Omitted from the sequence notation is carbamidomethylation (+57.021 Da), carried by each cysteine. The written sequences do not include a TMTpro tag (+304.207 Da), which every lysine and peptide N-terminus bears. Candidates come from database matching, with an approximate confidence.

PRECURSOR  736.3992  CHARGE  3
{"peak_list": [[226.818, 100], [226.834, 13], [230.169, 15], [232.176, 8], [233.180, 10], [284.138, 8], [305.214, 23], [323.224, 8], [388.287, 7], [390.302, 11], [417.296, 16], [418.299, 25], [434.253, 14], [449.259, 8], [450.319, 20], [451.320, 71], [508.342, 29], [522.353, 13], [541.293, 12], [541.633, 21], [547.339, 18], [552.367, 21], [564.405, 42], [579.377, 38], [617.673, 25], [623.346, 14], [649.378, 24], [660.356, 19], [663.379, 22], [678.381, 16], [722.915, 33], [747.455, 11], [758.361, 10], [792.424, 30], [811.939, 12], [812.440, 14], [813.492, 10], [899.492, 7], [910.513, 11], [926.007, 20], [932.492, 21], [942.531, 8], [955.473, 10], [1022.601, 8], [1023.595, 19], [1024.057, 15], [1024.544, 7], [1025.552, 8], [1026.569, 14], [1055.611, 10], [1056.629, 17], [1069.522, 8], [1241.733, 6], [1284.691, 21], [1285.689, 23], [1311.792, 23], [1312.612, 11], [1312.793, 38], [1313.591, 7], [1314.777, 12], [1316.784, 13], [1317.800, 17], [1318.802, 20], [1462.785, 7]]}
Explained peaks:
- 451.320: y1
- 508.342: y2
- 579.377: y3
- 434.253: b1
- 547.339: b2
- 678.381: b3
- 792.424: b4
- 955.473: b5
- 1069.522: b6
- 1312.612: b8-H2O
- 305.214: intact tag
Match: ELMNYNNFNAIAGK
Est. probability: 0.99
Modifications: only the fixed ones
Formula: C86[13C]14H157N21[15N]4O28S
Precursor error: +2.5 ppm
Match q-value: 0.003
From protein: Uncharacterized protein (Bd2058, Q6MLF3)
Location: 151-164
Organism: Bdellovibrio bacteriovorus
Observed mass: 2206.176 Da
Order taken from the database: N7-I11

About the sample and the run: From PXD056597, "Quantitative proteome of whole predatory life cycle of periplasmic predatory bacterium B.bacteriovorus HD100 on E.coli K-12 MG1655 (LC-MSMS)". Sample organism: Bdellovibrio bacteriovorus HD100. Recorded for this sample: strain: HD100 and K-12 MG1655; material: cell pellet; genotype: wild type; medium: Ca/HEPES buffer. The digest was prepared with trypsin. The mass spectrometer used for acquisition was Orbitrap Fusion Lumos.